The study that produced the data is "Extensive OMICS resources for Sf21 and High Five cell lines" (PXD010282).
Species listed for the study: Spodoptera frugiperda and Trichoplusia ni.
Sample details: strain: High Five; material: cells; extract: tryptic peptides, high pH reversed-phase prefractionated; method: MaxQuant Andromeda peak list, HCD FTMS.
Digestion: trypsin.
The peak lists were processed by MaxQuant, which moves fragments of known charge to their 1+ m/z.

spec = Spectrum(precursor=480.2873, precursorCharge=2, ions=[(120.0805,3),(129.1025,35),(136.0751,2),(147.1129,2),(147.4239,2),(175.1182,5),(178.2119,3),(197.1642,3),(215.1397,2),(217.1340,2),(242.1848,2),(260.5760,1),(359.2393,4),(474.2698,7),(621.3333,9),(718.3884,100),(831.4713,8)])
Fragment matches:
  120.08 Imm-F
  175.12 y1
  242.18 b2
  359.24 y3
  474.27 y4
  621.33 y5
  718.39 y6
  831.47 y7
Peptide candidates:
* KLPFDALR (confidence 99%)
Modified residues: none
Elemental formula: C45H74N12O11
Calculated monoisotopic mass: 958.5600 Da
Mass error: +0.0 ppm
Share of listed intensity explained: 73%
Bonds covered: 6 of 7
Species: Trichoplusia ni
Residues the ladder does not order: A6-L7